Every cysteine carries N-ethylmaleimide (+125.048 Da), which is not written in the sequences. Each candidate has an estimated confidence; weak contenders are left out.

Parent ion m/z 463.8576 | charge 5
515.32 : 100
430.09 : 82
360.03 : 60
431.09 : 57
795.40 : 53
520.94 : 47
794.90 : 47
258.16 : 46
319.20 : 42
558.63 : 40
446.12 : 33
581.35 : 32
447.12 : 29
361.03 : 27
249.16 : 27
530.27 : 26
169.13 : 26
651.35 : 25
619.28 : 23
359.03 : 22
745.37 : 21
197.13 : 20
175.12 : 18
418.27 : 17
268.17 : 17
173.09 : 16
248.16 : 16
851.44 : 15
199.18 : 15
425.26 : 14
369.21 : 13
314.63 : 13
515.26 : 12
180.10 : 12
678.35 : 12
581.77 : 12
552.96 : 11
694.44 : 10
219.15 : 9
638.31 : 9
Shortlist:
  LM[Oxidation]NHINNHLKEEVIVPVATK, 90%
Modified residues: oxidation on M2
Theoretical neutral mass: 2314.2467 Da
Mass error: +2.1 ppm
Explained intensity: 41%
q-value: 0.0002
Species: Drosophila melanogaster
Precursor neutral mass: 2314.252 Da
Residues whose order the peaks leave open: L1-E12, T19-K20
Annotated peaks:
y5 515.32
b13 2+ 13C 795.40
b13 2+ 794.90
y5 2+ 258.16
y3 319.20
y5-H2O 2+ 249.16
b13 3+ 530.27
b12 2+ 745.37
b2-CH4SO 197.13
y4 418.27
int. PVA 268.17
y2 248.16
b14 2+ 851.44
int. PVAT 369.21

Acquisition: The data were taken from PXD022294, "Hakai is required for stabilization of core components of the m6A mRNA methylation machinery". The material is from Drosophila melanogaster. The sample: strain: S2R+; material: cells; genotype: control knockdown (lacZ dsRNA). Peptides were generated by digestion with trypsin. The instrument in this experiment was Q Exactive Plus; ions were fragmented by HCD.